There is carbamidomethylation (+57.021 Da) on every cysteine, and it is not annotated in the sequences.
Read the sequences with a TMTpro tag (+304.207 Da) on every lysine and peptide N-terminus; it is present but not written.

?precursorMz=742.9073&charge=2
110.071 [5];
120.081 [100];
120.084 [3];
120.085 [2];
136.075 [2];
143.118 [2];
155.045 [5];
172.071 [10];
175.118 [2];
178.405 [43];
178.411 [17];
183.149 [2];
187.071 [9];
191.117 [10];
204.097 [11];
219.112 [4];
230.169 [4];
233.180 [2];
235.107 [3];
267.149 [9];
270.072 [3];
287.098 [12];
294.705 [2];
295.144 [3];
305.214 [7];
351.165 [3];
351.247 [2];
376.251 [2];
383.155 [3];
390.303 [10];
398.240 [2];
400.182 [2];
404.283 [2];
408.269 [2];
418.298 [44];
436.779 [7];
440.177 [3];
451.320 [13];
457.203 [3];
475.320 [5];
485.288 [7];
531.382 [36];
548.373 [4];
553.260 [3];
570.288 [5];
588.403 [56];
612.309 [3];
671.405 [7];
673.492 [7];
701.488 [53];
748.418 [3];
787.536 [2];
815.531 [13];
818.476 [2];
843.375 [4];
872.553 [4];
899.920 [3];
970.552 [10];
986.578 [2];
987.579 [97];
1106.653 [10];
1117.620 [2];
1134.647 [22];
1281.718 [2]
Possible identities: {"IIGINGDFFAN": 0.99}
Molecular formula: C63[13C]7H106N14[15N]2O19; Calculated monoisotopic mass: 1483.7996 Da; Error: +0.3 ppm; Intensity explained: 75%; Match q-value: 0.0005; Source protein: T-complex protein 1 subunit alpha (TCP1, P17987); Position in protein: 160-170; Protein's organism: Homo sapiens; Termini: one end was not made by the enzyme
Matched peaks:
204.097  y2
351.165  y3
418.298  b1
531.382  b2
588.403  b3
701.488  b4
815.531  b5
872.553  b6
987.579  b7
1134.647  b8
1281.718  b9
187.071  y2-NH3
970.552  b7-NH3
1117.620  b8-NH3
390.303  a1
673.492  a4
787.536  a5
1106.653  a8
172.071  internal NG
191.117  internal FA-CO
219.112  internal FA
267.149  internal FF-CO
287.098  internal NGD
295.144  internal FF
398.240  internal IGIN
400.182  internal INGD
120.081  imm. F
305.214  tag ion

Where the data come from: Derived from Homo sapiens. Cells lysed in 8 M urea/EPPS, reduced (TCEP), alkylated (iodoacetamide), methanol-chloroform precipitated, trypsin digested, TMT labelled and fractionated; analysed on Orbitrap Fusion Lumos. Proteolytic enzyme: trypsin. Spectra from Orbitrap Fusion Lumos, fragmentation method HCD.